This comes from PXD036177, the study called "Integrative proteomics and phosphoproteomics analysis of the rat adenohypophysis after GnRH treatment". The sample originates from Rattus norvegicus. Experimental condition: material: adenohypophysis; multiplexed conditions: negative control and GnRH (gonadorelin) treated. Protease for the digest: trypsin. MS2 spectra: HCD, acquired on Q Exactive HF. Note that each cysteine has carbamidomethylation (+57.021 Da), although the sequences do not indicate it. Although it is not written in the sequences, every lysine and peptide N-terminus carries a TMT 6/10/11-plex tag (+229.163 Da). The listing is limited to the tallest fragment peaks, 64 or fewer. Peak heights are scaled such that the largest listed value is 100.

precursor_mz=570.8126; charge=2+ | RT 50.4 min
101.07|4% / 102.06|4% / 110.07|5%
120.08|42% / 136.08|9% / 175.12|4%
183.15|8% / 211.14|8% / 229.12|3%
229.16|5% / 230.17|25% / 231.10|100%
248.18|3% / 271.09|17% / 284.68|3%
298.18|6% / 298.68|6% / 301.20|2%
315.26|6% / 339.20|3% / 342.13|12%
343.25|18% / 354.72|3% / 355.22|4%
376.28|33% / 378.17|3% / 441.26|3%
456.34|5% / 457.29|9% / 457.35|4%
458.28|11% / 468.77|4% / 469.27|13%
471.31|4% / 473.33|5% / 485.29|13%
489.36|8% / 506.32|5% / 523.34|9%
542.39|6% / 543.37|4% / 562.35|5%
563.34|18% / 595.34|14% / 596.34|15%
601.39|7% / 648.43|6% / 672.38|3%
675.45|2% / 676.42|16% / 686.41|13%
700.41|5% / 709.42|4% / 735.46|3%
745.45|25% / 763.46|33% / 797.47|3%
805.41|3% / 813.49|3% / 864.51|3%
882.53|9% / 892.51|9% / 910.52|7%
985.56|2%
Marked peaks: 120.08 is immonium F, 136.08 is immonium Y, 230.17 is whole tag, 231.10 is y2, 315.26 is a1, 343.25 is b1, 378.17 is y3, 506.32 is b2, 563.34 is b3, 648.43 is a4, 676.42 is b4, 735.46 is a5, 745.45 is b5-H2O, 763.46 is b5, 882.53 is a6, 892.51 is b6-H2O, 910.52 is b6
Best match: IYGISFPD [99%]
Mass error: +3.6 ppm
Share of listed intensity explained: 52%
Observed mass: 1139.611 Da
Residues whose order the peaks leave open: P7-D8